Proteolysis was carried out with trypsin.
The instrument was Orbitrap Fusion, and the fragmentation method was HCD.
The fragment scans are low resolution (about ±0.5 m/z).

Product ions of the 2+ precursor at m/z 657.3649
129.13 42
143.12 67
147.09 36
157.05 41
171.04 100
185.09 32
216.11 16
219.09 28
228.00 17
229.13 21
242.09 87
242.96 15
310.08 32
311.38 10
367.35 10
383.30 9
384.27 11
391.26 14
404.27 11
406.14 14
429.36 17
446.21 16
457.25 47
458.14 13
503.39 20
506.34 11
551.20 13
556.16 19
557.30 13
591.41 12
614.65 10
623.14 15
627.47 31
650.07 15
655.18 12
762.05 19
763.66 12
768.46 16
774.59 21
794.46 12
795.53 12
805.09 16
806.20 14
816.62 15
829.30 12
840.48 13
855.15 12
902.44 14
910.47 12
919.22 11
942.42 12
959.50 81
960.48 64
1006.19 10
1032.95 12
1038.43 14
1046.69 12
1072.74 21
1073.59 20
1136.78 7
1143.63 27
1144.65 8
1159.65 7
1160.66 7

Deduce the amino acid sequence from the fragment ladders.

A neutral mass of 1312.715 Da follows from the precursor at m/z 657.3649 with charge 2+.

y series, reading in from the C-terminus, initial value water plus a proton (19.018):
y1 147.09: +128.07 = K/Q
y2 310.08: +162.99 = Y
y3 457.25: +147.17 = F
y4 556.16: +98.91 = V
y5 627.47: +71.31 = A
y6 774.59: +147.12 = F
y7 902.44: +127.85 = K/Q
y8 959.50: +57.06 = G
y9 1072.74: +113.24 = L/I
y10 1143.63: +70.89 = A
What remains between the final y ion and the whole peptide (MH+)? 170.09 = a gap that may be A + V, or G + L/I (this step gives no order)

The b series goes from the N-terminus, and its starting value is a proton (1.007):
b2 171.04: +170.03 = a gap that may be A + V, or G + L/I (this step gives no order)
b3 242.09: +71.05 = A

From these steps alone: [gap 170.03]ALG(K/Q)FAVFY(K/Q). Leu and Ile weigh the same, so both are written L.

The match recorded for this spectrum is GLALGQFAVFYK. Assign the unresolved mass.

170.03 = GL (calculated 170.106)
Calculated mass 1312.718 Da; observed 1312.715 Da.

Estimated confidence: almost certain, 99%
Marked peaks: 129.13: y1-H2O, 143.12: a2, 147.09: y1, 171.04: b2, 242.09: b3, 310.08: y2, 384.27: a5, 457.25: y3, 458.14: y3 iso1, 556.16: y4, 627.47: y5, 774.59: y6, 840.48: b9-NH3, 902.44: y7, 942.42: y8-NH3, 959.50: y8, 1072.74: y9, 1143.63: y10, 1144.65: y10 iso1